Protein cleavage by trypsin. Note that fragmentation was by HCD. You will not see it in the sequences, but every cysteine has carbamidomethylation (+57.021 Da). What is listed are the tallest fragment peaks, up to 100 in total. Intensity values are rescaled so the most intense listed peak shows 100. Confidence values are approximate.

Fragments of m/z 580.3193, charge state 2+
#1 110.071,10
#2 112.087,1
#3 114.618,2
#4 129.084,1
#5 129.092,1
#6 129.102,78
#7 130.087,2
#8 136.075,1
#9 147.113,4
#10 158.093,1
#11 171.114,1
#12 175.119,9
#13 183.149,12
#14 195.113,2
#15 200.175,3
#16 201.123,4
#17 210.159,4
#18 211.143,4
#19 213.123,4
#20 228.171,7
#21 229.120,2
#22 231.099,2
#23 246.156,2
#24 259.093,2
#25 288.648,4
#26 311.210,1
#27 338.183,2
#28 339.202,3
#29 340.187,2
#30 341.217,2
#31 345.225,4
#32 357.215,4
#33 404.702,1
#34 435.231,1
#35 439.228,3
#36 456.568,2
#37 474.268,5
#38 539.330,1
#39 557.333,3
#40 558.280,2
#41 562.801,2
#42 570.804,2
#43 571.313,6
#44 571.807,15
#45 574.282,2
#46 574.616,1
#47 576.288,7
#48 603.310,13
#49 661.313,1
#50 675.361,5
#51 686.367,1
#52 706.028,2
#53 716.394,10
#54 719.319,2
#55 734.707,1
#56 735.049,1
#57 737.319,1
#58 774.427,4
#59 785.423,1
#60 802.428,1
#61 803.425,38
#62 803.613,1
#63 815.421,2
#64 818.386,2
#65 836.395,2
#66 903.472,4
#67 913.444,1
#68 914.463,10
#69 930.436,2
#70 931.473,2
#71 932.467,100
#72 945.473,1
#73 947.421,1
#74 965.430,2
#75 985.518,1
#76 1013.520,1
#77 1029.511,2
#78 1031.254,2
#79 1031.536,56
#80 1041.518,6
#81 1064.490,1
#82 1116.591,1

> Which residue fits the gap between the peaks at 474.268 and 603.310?
Delta = 129.042; match: glutamate (E) (residue mass 129.043).

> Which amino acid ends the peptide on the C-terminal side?
The residue is arginine (R).

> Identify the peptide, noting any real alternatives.
* KVESLEEVAR (firm)

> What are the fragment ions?
932.467 is y8 | 1031.536 is y9 | 803.425 is y7 | 571.807 is precursor-17^2 | 603.310 is y5 | 914.463 is y8-18 | 716.394 is y6 | 175.119 is y1 | 228.171 is b2 | 571.313 is precursor-18^2 | 474.268 is y4 | 345.225 is y3 | 210.159 is b2-18 | 211.143 is b2-17 | 201.123 is SL internal | 357.215 is b3 | 200.175 is a2 | 339.202 is b3-18 | 557.333 is b5 | 229.120 is VE internal | 259.093 is EE internal | 815.421 is b7 | 246.156 is y2 | 231.099 is EE-28 internal | 340.187 is b3-17 | 158.093 is y1-17 | 985.518 is b9 | 1013.520 is y9-18 | 785.423 is y7-18 | 112.087 is imm(R-17) | 171.114 is VA internal | 686.367 is b6